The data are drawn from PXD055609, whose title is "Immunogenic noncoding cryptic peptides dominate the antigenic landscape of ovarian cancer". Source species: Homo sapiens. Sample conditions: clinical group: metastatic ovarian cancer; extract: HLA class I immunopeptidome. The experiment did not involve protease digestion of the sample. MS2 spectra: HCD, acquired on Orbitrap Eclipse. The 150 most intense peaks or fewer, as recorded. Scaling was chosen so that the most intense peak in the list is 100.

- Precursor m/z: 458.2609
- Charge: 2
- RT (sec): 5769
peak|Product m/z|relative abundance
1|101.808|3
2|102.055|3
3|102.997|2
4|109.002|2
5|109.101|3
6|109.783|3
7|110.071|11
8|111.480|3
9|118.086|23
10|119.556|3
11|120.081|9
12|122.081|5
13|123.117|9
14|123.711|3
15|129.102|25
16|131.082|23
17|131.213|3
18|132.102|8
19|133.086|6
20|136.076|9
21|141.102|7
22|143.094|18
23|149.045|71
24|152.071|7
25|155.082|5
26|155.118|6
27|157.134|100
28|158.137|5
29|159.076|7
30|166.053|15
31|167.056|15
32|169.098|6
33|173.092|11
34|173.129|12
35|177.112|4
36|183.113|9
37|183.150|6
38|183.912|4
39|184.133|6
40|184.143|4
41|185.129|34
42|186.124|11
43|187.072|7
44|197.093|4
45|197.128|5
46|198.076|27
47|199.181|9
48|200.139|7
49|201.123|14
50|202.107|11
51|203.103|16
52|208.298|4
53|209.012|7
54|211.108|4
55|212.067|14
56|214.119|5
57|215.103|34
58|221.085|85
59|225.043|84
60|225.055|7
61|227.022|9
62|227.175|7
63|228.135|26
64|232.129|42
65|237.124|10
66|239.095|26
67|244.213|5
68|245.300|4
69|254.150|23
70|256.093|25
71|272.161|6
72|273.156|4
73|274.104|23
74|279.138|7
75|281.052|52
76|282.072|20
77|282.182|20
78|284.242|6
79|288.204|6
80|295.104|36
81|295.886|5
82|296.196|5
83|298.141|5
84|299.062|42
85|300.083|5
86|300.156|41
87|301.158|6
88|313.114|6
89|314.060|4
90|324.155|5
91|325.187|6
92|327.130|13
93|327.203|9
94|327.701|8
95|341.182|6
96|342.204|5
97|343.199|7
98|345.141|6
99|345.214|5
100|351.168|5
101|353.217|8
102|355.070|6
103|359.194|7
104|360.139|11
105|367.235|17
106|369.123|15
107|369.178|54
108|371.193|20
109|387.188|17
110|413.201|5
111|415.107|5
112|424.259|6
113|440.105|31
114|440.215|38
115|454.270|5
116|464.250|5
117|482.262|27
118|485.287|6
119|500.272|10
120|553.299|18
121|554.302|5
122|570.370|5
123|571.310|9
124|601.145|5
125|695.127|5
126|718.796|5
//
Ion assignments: 118.086 y1, 157.134 a2, 158.137 a2 13C, 185.129 b2, 214.119 y2-18, 215.103 y2-17, 232.129 y2, 256.093 DAS-18 internal, 272.161 a3, 274.104 DAS internal, 300.156 b3, 301.158 b3 13C, 327.203 y3-18, 343.199 a4, 345.214 y3, 371.193 b4, 387.188 LDAS internal, 440.215 b5-18, 553.299 b6-18, 554.302 b6-18 13C, 571.310 b6
Sequence: ALDASILNV - 99%
Modifications: none | Precursor error: -0.1 ppm | Bonds covered: 6 of 8 | Precursor neutral mass: 914.507 Da | Residues the ladder does not order: A1-L2, S5-I6